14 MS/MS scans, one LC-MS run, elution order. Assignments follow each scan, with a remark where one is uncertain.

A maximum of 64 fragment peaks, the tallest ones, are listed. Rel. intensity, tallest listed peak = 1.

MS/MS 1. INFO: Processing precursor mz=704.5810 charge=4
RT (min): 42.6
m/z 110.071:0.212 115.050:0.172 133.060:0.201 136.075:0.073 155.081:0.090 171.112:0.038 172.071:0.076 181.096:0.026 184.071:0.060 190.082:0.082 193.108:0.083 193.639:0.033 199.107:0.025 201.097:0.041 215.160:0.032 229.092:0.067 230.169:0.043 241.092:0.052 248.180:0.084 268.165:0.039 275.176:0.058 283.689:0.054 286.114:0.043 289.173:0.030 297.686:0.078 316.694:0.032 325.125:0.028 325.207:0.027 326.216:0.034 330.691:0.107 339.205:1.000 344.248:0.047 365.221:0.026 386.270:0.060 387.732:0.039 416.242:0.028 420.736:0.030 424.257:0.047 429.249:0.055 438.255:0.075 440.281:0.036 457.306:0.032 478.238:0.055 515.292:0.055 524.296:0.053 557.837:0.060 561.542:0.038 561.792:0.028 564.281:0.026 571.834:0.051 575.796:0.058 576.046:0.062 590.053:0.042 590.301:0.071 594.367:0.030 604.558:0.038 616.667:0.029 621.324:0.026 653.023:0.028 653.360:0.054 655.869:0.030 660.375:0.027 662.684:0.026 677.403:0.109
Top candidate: (tmt)-RAHT(ph)PTPGIYMGRPTHSGGGGGGGGGGG
How sure: low
Could also be: n/a
Labelled peaks: 133.060 y2 +GG; 190.082 y3 +G; 386.270 b1 +(tmt)-R; 193.639 b1++; 457.306 b2 +A; 594.367 b3 +H; 297.686 b3++; 564.281 b8++; 115.050 y2-H2O; 172.071 y3-H2O; 229.092 y4-H2O; 440.281 b2-NH3; 289.173 b3-NH3++; 677.403 b4-H3PO4; 339.205 b4-H3PO4++; 387.732 b5-H3PO4++; 438.255 b6-H3PO4++; 478.238 b6-H2O++; 515.292 b8-H3PO4++; 571.834 b9-H3PO4++; 653.360 b10-H3PO4++; 155.081 int PG; 171.112 int GI; 181.096 int PT-H2O; 199.107 int PT; 268.165 int PGI; 110.071 immonium H; 136.075 immonium Y; 230.169 whole tag

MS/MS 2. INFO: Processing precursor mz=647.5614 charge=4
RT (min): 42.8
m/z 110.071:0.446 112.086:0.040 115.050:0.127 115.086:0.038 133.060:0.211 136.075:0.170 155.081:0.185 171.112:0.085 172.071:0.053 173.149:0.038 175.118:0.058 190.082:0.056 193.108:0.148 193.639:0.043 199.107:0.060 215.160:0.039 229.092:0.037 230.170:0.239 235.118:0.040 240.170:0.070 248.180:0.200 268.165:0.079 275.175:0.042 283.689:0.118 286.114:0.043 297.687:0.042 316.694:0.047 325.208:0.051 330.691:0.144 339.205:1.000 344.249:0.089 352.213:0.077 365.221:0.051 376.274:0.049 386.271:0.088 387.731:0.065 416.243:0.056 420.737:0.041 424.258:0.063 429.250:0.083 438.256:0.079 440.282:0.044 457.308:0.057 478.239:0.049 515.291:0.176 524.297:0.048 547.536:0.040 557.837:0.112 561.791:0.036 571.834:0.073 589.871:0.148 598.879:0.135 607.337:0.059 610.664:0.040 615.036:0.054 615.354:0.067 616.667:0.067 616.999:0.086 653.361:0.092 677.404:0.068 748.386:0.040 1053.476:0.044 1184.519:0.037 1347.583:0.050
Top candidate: (tmt)-RAHT(ph)PTPGIYMGRPTHSGGGGGGG
How sure: very high
Could also be: n/a
Order not fixed by the main ion series: T4-I9, G12-G21
Labelled peaks: 133.060 y2 +GG; 190.082 y3 +G; 1053.476 y13; 1184.519 y14 +M; 1347.583 y15 +Y; 386.271 b1 +(tmt)-R; 193.639 b1++; 457.308 b2 +A; 297.687 b3++ +H; 115.050 y2-H2O; 172.071 y3-H2O; 229.092 y4-H2O; 440.282 b2-NH3; 677.404 b4-H3PO4; 339.205 b4-H3PO4++; 387.731 b5-H3PO4++; 438.256 b6-H3PO4++; 478.239 b6-H2O++; 515.291 b8-H3PO4++; 571.834 b9-H3PO4++; 653.361 b10-H3PO4++; 155.081 int PG; 171.112 int GI; 199.107 int PT; 268.165 int PGI; 110.071 immonium H; 112.086 immonium R-NH3; 136.075 immonium Y; 230.170 whole tag

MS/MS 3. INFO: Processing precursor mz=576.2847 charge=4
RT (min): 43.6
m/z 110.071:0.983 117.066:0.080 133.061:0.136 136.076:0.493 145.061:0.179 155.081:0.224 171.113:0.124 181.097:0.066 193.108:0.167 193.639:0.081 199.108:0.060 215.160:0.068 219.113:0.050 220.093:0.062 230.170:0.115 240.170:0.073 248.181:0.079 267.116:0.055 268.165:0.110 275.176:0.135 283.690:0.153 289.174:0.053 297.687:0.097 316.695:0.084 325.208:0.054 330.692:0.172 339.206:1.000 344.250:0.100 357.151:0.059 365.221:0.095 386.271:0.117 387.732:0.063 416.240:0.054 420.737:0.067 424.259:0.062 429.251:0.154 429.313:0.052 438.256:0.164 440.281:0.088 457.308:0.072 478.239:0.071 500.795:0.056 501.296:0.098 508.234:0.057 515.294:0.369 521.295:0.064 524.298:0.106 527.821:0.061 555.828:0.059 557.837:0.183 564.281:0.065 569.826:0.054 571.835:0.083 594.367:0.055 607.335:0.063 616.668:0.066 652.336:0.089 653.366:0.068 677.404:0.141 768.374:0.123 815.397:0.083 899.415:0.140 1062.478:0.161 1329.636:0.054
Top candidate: (tmt)-RAHT(ph)PTPGIYMGRPTHSGG
How sure: very high
Could also be: n/a
Order not fixed by the main ion series: T4-T6, P7-G8, G12-T15
Labelled peaks: 133.061 y2 +GG; 220.093 y3 +S; 357.151 y4 +H; 768.374 y8; 899.415 y9 +M; 1062.478 y10 +Y; 1329.636 y13 +PGI; 386.271 b1 +(tmt)-R; 193.639 b1++; 457.308 b2 +A; 594.367 b3 +H; 297.687 b3++; 564.281 b8++; 440.281 b2-NH3; 289.174 b3-NH3++; 677.404 b4-H3PO4; 339.206 b4-H3PO4++; 387.732 b5-H3PO4++; 438.256 b6-H3PO4++; 478.239 b6-H2O++; 515.294 b8-H3PO4++; 571.835 b9-H3PO4++; 653.366 b10-H3PO4++; 429.313 a2; 117.066 int SG-CO; 145.061 int SG; 155.081 int PG; 171.113 int GI; 181.097 int PT-H2O; 199.108 int PT; 268.165 int PGI; 508.234 int YMGR; 110.071 immonium H; 136.076 immonium Y; 230.170 whole tag

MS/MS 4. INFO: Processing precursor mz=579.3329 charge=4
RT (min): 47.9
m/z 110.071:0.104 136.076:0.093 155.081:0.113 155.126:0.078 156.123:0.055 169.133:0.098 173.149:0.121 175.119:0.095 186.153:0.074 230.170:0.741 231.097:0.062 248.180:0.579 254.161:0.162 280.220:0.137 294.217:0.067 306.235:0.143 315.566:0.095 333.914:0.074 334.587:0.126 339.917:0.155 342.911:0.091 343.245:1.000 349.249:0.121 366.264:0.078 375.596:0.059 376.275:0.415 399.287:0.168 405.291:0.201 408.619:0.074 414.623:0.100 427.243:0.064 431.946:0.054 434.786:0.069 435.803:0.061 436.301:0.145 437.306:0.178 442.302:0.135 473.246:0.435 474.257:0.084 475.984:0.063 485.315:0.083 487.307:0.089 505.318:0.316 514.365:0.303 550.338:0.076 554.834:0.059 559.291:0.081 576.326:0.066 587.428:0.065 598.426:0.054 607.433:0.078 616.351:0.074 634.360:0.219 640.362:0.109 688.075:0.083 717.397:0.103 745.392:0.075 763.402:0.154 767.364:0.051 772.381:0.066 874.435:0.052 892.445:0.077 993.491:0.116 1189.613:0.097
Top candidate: (tmt)-K(tmt)K(tmt)T(ph)PVTEQEEK(tmt) with an M+1 precursor
How sure: moderate
Could also be: (tmt)-K(tmt)K(tmt)TPVT(ph)EQ(deam)EEK(tmt), very low
Labelled peaks under the best match: 376.275 y1 +K(tmt); 505.318 y2 +E; 634.360 y3 +E; 587.428 b1 +(tmt)-K(tmt); 294.217 b1++; 315.566 b2+++ +K(tmt); 487.307 y2-H2O; 616.351 y3-H2O; 745.392 y4-NH3; 874.435 y5-NH3; 514.365 b3-H3PO4++; 554.834 b3-NH3++; 230.170 whole tag

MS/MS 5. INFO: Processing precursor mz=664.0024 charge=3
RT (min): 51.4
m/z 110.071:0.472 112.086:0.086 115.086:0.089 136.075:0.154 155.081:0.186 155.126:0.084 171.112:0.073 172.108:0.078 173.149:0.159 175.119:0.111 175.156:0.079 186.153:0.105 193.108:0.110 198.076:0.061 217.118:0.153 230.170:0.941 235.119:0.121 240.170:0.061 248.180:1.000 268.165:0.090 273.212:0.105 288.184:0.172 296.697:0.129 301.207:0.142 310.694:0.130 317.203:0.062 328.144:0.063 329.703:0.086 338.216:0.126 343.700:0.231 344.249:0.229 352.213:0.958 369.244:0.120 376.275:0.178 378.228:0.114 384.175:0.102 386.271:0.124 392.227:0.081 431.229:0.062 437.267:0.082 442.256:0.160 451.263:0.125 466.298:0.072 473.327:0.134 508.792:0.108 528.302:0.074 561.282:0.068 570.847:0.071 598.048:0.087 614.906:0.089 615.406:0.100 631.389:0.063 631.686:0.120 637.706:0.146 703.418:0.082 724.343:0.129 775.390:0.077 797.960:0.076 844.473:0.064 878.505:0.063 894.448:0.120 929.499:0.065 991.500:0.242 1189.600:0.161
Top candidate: (tmt)-RPHT(ph)PTPGIYMGRPT
How sure: very high
Could also be: n/a
Order not fixed by the main ion series: P2-H3, P5-T6, G8-I9, M11-R13, P14-T15
Labelled peaks: 217.118 y2 +PT; 561.282 y5 +MGR; 724.343 y6 +Y; 894.448 y8 +GI; 991.500 y9 +P; 1189.600 y11 +PT; 386.271 b1 +(tmt)-R; 310.694 b3++ +PH; 466.298 b2-NH3; 703.418 b4-H3PO4; 352.213 b4-H3PO4++; 451.263 b6-H3PO4++; 528.302 b8-H3PO4++; 268.165 int PGI; 431.229 int PGIY; 110.071 immonium H; 112.086 immonium R-NH3; 136.075 immonium Y; 230.170 whole tag

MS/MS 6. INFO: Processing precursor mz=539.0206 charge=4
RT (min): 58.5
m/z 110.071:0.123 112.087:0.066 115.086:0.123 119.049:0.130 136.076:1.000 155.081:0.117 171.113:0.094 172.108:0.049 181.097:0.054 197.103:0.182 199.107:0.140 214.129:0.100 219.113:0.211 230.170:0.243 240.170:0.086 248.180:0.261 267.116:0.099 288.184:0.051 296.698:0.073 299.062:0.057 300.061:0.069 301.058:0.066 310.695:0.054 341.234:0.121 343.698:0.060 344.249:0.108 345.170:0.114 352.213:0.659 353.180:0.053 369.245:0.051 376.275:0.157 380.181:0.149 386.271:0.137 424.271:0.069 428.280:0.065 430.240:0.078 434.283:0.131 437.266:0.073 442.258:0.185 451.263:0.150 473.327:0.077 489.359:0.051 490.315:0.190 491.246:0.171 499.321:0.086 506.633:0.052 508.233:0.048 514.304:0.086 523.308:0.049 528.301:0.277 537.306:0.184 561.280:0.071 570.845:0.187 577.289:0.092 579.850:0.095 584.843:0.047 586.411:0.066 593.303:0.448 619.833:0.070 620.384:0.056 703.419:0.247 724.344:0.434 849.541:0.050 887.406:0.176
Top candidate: (tmt)-RPHT(ph)PTPGIYMGRPTY
How sure: very high
Could also be: n/a
Order not fixed by the main ion series: P2-H3, T4-G8, G12-R13, P14-Y16
Labelled peaks: 380.181 y3 +PTY; 593.303 y5 +GR; 724.344 y6 +M; 887.406 y7 +Y; 386.271 b1 +(tmt)-R; 620.384 b3 +PH; 310.695 b3++; 577.289 b8++; 703.419 b4-H3PO4; 352.213 b4-H3PO4++; 451.263 b6-H3PO4++; 491.246 b6-H2O++; 528.301 b8-H3PO4++; 584.843 b9-H3PO4++; 155.081 int PG; 171.113 int GI; 181.097 int PT-H2O; 199.107 int PT; 214.129 int GR; 345.170 int MGR; 353.180 int PTPG; 508.233 int YMGR; 110.071 immonium H; 112.087 immonium R-NH3; 136.076 immonium Y; 230.170 whole tag

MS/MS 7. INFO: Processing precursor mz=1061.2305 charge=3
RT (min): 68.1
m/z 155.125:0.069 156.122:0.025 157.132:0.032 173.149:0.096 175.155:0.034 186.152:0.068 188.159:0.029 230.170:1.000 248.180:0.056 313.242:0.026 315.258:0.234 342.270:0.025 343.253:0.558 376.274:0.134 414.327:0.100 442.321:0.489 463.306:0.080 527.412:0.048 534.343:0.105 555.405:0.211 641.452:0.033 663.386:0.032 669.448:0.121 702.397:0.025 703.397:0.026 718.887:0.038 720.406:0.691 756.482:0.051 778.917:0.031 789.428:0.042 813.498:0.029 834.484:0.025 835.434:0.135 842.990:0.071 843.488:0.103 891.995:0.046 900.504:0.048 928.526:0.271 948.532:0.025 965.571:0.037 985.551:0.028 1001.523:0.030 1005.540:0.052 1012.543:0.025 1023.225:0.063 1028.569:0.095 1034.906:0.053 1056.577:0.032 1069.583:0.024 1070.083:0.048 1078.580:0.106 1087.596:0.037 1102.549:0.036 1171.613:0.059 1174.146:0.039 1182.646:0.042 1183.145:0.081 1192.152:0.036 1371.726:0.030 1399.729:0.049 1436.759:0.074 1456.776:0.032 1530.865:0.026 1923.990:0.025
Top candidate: (tmt)-LVINSGNGAVEDRK(tmt)PS(ph)GLN(deam)GEASK(tmt) with an M+1 precursor
How sure: high
Could also be: n/a
Order not fixed by the main ion series: N7-S16, G17-L18
Labelled peaks: 376.274 y1 +K(tmt); 463.306 y2 +S; 534.343 y3 +A; 663.386 y4 +E; 720.406 y5 +G; 835.434 y6 +N(deam); 1005.540 y8 +GL; 343.253 b1 +(tmt)-L; 442.321 b2 +V; 555.405 b3 +I; 669.448 b4 +N; 756.482 b5 +S; 813.498 b6 +G; 702.397 y5-H2O; 1171.613 y10-H3PO4; 842.990 y12-H3PO4++; 900.504 y13-H3PO4++; 1078.580 y17-H3PO4++; 315.258 a1; 414.327 a2; 527.412 a3; 641.452 a4; 230.170 whole tag; 703.397 y5-H2O isotope; 843.488 y12-H3PO4++ isotope

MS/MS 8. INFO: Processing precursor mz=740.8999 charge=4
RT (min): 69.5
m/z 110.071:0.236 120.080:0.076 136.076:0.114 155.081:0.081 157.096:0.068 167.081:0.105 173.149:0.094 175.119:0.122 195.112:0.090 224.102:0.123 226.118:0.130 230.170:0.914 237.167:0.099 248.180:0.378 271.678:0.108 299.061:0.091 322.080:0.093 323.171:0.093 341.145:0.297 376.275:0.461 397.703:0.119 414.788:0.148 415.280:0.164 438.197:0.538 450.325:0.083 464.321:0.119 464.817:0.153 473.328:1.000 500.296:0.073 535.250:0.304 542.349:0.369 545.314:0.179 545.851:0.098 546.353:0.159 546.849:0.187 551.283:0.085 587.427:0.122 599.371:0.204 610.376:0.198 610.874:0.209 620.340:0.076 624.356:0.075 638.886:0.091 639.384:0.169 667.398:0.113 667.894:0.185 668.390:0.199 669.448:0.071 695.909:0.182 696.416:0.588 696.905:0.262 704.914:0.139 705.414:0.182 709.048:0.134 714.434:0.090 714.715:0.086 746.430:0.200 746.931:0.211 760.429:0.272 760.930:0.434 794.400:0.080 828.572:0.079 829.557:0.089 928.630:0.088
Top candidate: IILTGTPLQNNLIEYHC(cam)MVNFIK(tmt)
How sure: very low
Could also be: (tmt)-K(tmt)AGLSEEDDSLVDVYYREGK(tmt), very low
Labelled peaks under the best match: 376.275 y1 +K(tmt); 599.371 b6; 696.416 b7 +P; 110.071 immonium H; 120.080 immonium F; 136.076 immonium Y; 230.170 whole tag

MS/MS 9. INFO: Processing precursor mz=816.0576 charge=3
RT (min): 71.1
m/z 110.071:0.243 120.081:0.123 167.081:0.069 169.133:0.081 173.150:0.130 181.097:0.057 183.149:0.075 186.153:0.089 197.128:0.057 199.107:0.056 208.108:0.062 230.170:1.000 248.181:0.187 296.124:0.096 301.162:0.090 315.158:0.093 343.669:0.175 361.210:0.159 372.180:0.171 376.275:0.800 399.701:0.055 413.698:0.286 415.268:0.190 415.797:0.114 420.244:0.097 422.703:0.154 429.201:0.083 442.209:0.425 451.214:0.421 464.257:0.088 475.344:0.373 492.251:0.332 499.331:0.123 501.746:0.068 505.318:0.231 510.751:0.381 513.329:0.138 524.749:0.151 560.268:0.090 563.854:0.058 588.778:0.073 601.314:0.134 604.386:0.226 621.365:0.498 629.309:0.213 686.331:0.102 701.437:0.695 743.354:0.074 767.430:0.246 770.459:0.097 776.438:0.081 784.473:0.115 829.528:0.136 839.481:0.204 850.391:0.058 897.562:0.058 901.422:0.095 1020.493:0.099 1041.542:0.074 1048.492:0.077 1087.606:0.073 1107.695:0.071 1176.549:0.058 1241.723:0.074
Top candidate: (tmt)-MMHGGTGFAGIDSSS(ph)PEVK(tmt)
How sure: moderate
Could also be: (tmt)-MMHGGTGFAGIDS(ph)SSPEVK(tmt), very low; (tmt)-MMHGGTGFAGIDSS(ph)SPEVK(tmt), very low
Labelled peaks under the best match: 376.275 y1 +K(tmt); 475.344 y2 +V; 604.386 y3 +E; 701.437 y4 +P; 361.210 b1 +(tmt)-M; 492.251 b2 +M; 629.309 b3 +H; 315.158 b3++; 686.331 b4 +G; 343.669 b4++; 743.354 b5 +G; 372.180 b5++; 422.703 b6++ +T; 901.422 b7 +G; 451.214 b7++; 1048.492 b8 +F; 524.749 b8++; 560.268 b9++ +A; 1176.549 b10 +G; 588.778 b10++; 770.459 y5-H3PO4; 413.698 b6-H2O++; 442.209 b7-H2O++; 464.257 a2; 601.314 a3; 1020.493 a8; 110.071 immonium H; 120.081 immonium F; 230.170 whole tag

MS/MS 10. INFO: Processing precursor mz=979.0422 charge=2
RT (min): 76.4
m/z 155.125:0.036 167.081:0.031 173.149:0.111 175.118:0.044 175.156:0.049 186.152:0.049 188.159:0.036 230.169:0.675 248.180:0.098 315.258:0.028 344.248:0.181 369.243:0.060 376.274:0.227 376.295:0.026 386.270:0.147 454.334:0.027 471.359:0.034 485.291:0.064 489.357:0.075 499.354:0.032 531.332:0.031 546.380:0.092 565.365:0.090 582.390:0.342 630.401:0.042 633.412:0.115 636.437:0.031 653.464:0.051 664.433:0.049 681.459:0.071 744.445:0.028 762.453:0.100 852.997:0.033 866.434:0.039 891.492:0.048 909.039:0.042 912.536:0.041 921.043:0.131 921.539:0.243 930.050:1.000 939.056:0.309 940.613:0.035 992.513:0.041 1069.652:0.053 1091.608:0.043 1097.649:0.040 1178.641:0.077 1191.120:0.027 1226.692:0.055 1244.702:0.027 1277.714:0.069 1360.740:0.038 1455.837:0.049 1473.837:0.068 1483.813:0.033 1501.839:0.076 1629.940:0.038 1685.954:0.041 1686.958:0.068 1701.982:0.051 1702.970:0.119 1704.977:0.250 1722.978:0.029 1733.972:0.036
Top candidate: (tmt)-RLT(ph)VSSLQ(deam)ESGLK(tmt)
How sure: high
Could also be: n/a
Order not fixed by the main ion series: S6-L7
Labelled peaks: 376.274 y1 +K(tmt); 489.357 y2 +L; 546.380 y3 +G; 633.412 y4 +S; 762.453 y5 +E; 891.492 y6 +Q(deam); 1091.608 y8 +SL; 1178.641 y9 +S; 1277.714 y10 +V; 386.270 b1 +(tmt)-R; 499.354 b2 +L; 744.445 y5-H2O; 1360.740 y11-H3PO4; 1473.837 y12-H3PO4; 582.390 b3-H3PO4; 681.459 b4-H3PO4; 1097.649 b8-H3PO4; 1226.692 b9-H3PO4; 1483.813 b12-H3PO4; 471.359 a2; 930.050 prec-H3PO4++; 230.169 whole tag

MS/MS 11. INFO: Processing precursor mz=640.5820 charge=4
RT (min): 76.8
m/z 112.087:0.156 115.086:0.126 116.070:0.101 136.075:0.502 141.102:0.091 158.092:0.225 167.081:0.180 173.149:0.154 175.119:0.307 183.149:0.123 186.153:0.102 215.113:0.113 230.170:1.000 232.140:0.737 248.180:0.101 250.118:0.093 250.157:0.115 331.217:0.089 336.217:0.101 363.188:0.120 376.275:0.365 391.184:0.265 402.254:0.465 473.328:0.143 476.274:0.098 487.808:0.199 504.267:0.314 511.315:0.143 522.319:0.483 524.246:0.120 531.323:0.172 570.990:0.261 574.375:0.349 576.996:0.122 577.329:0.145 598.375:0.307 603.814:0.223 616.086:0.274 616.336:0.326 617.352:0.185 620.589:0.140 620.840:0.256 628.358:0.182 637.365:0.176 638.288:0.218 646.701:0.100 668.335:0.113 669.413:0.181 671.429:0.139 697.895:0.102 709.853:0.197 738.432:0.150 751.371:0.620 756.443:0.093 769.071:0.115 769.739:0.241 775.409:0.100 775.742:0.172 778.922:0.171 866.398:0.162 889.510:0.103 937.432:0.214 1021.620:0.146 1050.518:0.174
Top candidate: (tmt)-C(cam)LIK(tmt)S(ph)PDRLADINYEGR with an M+1 precursor
How sure: very high
Could also be: n/a
Order not fixed by the main ion series: C1-S5, P6-D7, Y14-E15
Labelled peaks: 175.119 y1 +R; 232.140 y2 +G; 524.246 y4 +YE; 638.288 y5 +N; 751.371 y6 +I; 866.398 y7 +D; 937.432 y8 +A; 1050.518 y9 +L; 603.814 y10++ +R; 709.853 y12++ +PD; 158.092 y1-NH3; 215.113 y2-NH3; 668.335 b7-NH3++; 112.087 immonium R-NH3; 136.075 immonium Y; 230.170 whole tag

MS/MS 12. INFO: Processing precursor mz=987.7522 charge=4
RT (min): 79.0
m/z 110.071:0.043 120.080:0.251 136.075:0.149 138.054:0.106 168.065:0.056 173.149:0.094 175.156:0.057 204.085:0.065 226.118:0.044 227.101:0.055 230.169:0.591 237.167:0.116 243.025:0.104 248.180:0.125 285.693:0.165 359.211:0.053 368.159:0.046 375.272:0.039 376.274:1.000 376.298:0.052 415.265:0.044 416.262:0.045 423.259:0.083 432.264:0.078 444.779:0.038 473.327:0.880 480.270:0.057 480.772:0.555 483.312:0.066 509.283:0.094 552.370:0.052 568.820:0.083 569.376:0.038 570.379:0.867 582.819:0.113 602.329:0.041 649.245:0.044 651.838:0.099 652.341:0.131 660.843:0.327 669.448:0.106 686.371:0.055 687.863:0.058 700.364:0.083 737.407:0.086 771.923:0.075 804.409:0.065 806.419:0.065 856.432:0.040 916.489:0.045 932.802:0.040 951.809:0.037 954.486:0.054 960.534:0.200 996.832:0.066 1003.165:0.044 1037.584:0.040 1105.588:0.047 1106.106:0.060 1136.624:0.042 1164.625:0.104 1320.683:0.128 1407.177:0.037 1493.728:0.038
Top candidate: (tmt)-EK(tmt)EN(deam)GFS(ph)SPPQIK(tmt)DEPEDDGYFVPPK(tmt) with an M+1 precursor
How sure: high
Could also be: n/a
Order not fixed by the main ion series: K2-E3, S7-F22
Labelled peaks: 376.274 y1 +K(tmt); 473.327 y2 +P; 237.167 y2++; 570.379 y3 +P; 285.693 y3++; 669.448 y4 +V; 359.211 b1 +(tmt)-E; 423.259 b3++ +K(tmt)E; 960.534 b4 +N(deam); 480.772 b4++; 509.283 b5++ +G; 1164.625 b6 +F; 582.819 b6++; 552.370 y3-H2O; 1320.683 b8-H3PO4; 660.843 b8-H3PO4++; 1136.624 a6; 226.118 int PQ; 227.101 int EP; 368.159 int GYF; 602.329 int K(tmt)EN(deam); 120.080 immonium F; 136.075 immonium Y; 230.169 whole tag

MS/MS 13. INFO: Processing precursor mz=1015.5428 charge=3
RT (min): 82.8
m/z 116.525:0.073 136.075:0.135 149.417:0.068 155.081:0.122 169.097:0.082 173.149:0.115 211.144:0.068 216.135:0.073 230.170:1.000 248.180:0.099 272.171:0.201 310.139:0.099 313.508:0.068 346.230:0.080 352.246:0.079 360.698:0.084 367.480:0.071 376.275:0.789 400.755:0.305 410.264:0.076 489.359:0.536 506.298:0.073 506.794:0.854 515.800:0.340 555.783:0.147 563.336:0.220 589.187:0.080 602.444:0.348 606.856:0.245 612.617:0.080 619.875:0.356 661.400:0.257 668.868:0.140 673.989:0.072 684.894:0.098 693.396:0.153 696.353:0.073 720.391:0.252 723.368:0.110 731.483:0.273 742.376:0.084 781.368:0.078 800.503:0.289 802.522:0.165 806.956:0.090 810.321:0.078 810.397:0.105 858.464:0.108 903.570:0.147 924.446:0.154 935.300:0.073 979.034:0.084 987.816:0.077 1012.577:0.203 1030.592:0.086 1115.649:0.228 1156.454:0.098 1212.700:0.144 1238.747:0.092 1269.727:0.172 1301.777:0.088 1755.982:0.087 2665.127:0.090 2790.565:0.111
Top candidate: (tmt)-GSK(tmt)S(ph)PDLLM(ox)YQGPPDTAEIIK(tmt) with an M+1 precursor
How sure: high
Could also be: (tmt)-GS(ph)K(tmt)SPDLLM(ox)YQGPPDTAEIIK(tmt) with an M+1 precursor, very low
Order not fixed by the main ion series: G1-K3, S4-D6, M9-Q11, P14-D15, A17-E18
Labelled peaks under the best match: 376.275 y1 +K(tmt); 489.359 y2 +I; 602.444 y3 +I; 802.522 y5 +AE; 903.570 y6 +T; 1115.649 y8 +PD; 1212.700 y9 +P; 606.856 y9++; 1269.727 y10 +G; 731.483 b3 +(tmt)-GSK(tmt); 555.783 b6++ +S(ph)PD; 668.868 b8++ +LL; 800.503 b4-H3PO4; 400.755 b4-H3PO4++; 1012.577 b6-H3PO4; 506.794 b6-H3PO4++; 563.336 b7-H3PO4++; 1238.747 b8-H3PO4; 619.875 b8-H3PO4++; 693.396 b9-H3PO4++; 346.230 a2; 155.081 int GP; 310.139 int PPD; 136.075 immonium Y; 230.170 whole tag

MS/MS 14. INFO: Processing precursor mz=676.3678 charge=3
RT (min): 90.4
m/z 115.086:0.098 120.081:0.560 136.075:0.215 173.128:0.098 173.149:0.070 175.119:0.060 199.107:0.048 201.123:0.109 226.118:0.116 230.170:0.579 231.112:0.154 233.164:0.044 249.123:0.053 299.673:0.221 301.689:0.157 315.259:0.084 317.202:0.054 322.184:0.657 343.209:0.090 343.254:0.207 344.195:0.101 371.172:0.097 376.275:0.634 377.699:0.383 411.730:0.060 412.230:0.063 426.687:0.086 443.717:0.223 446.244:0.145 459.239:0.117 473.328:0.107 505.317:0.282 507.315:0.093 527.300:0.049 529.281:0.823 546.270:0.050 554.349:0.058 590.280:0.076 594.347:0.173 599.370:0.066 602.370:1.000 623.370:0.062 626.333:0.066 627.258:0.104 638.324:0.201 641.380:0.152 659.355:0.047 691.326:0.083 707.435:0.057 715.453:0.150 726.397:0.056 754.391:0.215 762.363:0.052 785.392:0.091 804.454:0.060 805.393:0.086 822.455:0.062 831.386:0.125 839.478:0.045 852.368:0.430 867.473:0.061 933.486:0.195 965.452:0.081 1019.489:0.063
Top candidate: (tmt)-SET(ph)PQLFTVLPEK(tmt)
How sure: very high
Could also be: n/a
Order not fixed by the main ion series: P4-Q5, F7-V9
Labelled peaks: 376.275 y1 +K(tmt); 505.317 y2 +E; 602.370 y3 +P; 301.689 y3++; 715.453 y4 +L; 317.202 b1 +(tmt)-S; 446.244 b2 +E; 627.258 b3 +T(ph); 852.368 b5 +PQ; 965.452 b6 +L; 529.281 b3-H3PO4; 626.333 b4-H3PO4; 754.391 b5-H3PO4; 867.473 b6-H3PO4; 173.128 int TV-CO; 201.123 int TV; 226.118 int PQ; 231.112 int FT-H2O; 249.123 int FT; 120.081 immonium F; 230.170 whole tag

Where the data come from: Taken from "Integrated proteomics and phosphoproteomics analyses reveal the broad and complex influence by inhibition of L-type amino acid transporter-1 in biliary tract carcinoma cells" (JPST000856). Source species: Homo sapiens. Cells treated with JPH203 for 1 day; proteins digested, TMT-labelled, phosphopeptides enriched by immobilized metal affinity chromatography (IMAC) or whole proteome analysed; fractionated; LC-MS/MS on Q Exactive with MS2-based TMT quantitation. Conditions of this sample: strain: HuCCT1; material: biliary tract cancer cells; extract: IMAC phosphopeptide enrichment. Peptides were produced with trypsin as the protease. Which instrument? Q Exactive.